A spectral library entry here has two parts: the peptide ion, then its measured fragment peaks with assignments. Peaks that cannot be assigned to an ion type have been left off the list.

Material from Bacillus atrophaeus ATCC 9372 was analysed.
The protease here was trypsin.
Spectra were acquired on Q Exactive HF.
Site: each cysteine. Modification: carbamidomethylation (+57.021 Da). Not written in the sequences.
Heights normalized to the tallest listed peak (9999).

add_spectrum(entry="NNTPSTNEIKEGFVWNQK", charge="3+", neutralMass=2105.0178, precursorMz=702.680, msms=[(147.112,740,"y1"),(159.091,932,"immonium W"),(185.092,736,"internal-PS"),(201.098,701,"a2"),(212.066,5688,"b2-NH3"),(216.097,774,"internal-NT"),(229.093,9999,"b2"),(257.160,713,"y2-H2O"),(258.144,1279,"y2-NH3"),(275.170,1120,"y2"),(312.128,604,"b3-H2O"),(313.113,1802,"b3-NH3"),(330.140,2474,"b3"),(357.175,572,"internal-NEI"),(372.187,878,"y3-NH3"),(389.213,2802,"y3"),(529.224,1719,"internal-PSTNE"),(558.266,571,"y4-NH3"),(568.296,837,"y9(2+)"),(575.294,4267,"y4"),(592.967,880,"y15(3+)"),(593.302,1470,"y15(3+) iso1"),(624.835,582,"y10(2+)"),(642.305,1207,"internal-PSTNEI"),(746.377,828,"y12(2+)"),(796.902,861,"y13(2+)"),(831.416,630,"y14-H2O(2+)"),(840.424,2152,"y14(2+)"),(861.428,479,"y7-NH3"),(878.450,3427,"y7"),(879.934,807,"y15-H2O(2+)"),(880.443,2418,"y15-NH3(2+)"),(888.947,9774,"y15(2+)"),(939.472,2505,"y16(2+)"),(1007.490,3435,"y8"),(1118.551,511,"y9-NH3"),(1135.586,2771,"y9"),(1248.672,1233,"y10")])
Estimated confidence: 99%

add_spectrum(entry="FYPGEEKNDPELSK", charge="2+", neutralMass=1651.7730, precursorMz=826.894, msms=[(120.081,1196,"immonium F"),(129.103,742,"y1-H2O"),(136.075,1965,"immonium Y"),(234.144,1670,"y2"),(283.143,3481,"a2"),(284.121,547,"internal-PGE"),(311.138,623,"b2"),(347.227,1045,"y3"),(413.165,973,"internal-PGEE"),(541.256,740,"internal-PGEEK"),(573.322,6054,"y5"),(623.297,961,"y11(2+)"),(662.821,785,"y12-H2O(2+)"),(671.825,9999,"y12(2+)"),(802.391,862,"y7"),(930.485,657,"y8"),(1080.457,604,"b9"),(1342.650,2585,"y12")])
Estimated confidence: 99%

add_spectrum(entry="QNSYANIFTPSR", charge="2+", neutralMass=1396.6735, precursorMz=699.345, msms=[(101.071,2081,"a1"),(120.081,926,"immonium F"),(136.076,5761,"immonium Y"),(175.119,2546,"y1"),(225.097,2131,"b2-H2O"),(226.081,2981,"b2-NH3"),(243.108,2737,"b2"),(312.130,2019,"b3-H2O"),(313.112,2474,"b3-NH3"),(330.140,922,"b3"),(342.177,1435,"y3-NH3"),(359.203,7411,"y3"),(460.249,5541,"y4"),(475.191,956,"b4-H2O"),(476.176,3005,"b4-NH3"),(547.213,1837,"b5-NH3"),(589.305,717,"y5-H2O"),(607.317,9999,"y5"),(661.261,1177,"b6-NH3"),(690.338,8954,"p-H2O(2+)"),(720.401,3010,"y6"),(773.348,676,"b7-H2O"),(774.333,1919,"b7-NH3"),(817.419,728,"y7-NH3"),(834.446,7162,"y7"),(888.454,778,"y8-NH3"),(905.482,8022,"y8"),(1068.539,3444,"y9"),(1155.574,5595,"y10"),(1269.623,763,"y11")])
Estimated confidence: 99%